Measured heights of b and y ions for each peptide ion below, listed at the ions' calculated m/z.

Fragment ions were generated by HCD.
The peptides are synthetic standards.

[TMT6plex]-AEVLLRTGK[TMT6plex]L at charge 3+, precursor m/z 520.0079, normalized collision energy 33
301.207,130 <b1>
324.218,120 <y4^2>
402.269,90 <y5^2>
430.250,490 <b2>
456.297,710 <b6^2>
458.811,60 <y6^2>
489.360,160 <y2>
506.821,80 <b7^2>
515.353,200 <y7^2>
529.318,760 <b3>
546.381,600 <y3>
564.887,720 <y8^2>
629.408,340 <y9^2>
642.402,1000 <b4>
647.429,890 <y4>
755.486,230 <b5>

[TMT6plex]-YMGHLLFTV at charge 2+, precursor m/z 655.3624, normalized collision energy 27
118.086,20 <y1>
219.134,740 <y2>
359.681,300 <b4^2>
366.202,70 <y3>
416.223,880 <b5^2>
472.765,1000 <b6^2>
479.286,20 <y4>
524.274,10 <b2>
546.299,610 <b7^2>
581.295,20 <b3>
596.823,480 <b8^2>
718.354,150 <b4>
831.438,340 <b5>
944.523,140 <b6>

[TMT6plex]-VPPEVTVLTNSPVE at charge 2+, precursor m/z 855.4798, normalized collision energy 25
148.060,20 <y1>
247.129,40 <y2>
329.239,190 <b1>
344.182,1000 <y3>
431.214,260 <y4>
545.257,40 <y5>
646.304,80 <y6>
652.387,20 <b4>
751.455,50 <b5>
759.388,60 <y7>
852.503,60 <b6>
951.571,180 <b7>
1064.655,200 <b8>
1165.703,90 <b9>
1279.746,90 <b10>
1366.778,230 <b11>
1381.721,20 <y13>